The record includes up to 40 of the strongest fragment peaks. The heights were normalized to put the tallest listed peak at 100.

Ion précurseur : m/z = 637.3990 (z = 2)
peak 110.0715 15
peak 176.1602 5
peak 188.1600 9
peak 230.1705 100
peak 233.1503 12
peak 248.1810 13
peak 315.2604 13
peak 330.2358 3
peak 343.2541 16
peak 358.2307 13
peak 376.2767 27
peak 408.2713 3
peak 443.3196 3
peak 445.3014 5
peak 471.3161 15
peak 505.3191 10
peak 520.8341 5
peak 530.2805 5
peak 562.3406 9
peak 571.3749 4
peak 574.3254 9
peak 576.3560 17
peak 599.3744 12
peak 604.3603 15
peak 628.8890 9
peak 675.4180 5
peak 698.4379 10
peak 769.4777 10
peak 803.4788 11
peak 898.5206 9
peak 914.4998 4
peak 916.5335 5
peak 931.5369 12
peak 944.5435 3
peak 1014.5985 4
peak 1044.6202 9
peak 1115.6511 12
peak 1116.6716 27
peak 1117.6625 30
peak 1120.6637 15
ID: (+229.16)-LQQVAEK(+229.16)
Confidence in the match: 0.99
Molecular formula: C51[13C]8H102N12[15N]2O16 | Precursor mass error: +2.1 ppm | Share of listed intensity explained: 56% | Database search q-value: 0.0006 | Protein: UDP-N-acetylhexosamine pyrophosphorylase (UAP1, Q16222) | Residues: 146-152 | Protein's organism: Homo sapiens | Observed mass: 1272.783 Da | Residues whose order the peaks leave open: none
Fragment assignments: 230.1705 (cleaved tag), 315.2604 (a1), 343.2541 (b1), 376.2767 (y1), 443.3196 (a2), 471.3161 (b2), 505.3191 (y2), 571.3749 (a3), 576.3560 (y3), 599.3744 (b3), 628.8890 (precursor-NH3^2+), 675.4180 (y4), 698.4379 (b4), 769.4777 (b5), 803.4788 (y5), 898.5206 (b6), 914.4998 (y6-NH3), 931.5369 (y6)

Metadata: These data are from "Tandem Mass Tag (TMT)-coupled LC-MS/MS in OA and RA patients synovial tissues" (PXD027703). Organism(s): Homo sapiens. Sample details: run type: fraction series; material: synovial tissue; mixed groups: rheumatoid arthritis pools and osteoarthritis pools; extract: high pH reversed-phase peptide fraction. Digestion of the proteins employed trypsin. Spectra were acquired by HCD fragmentation; the instrument was Q Exactive.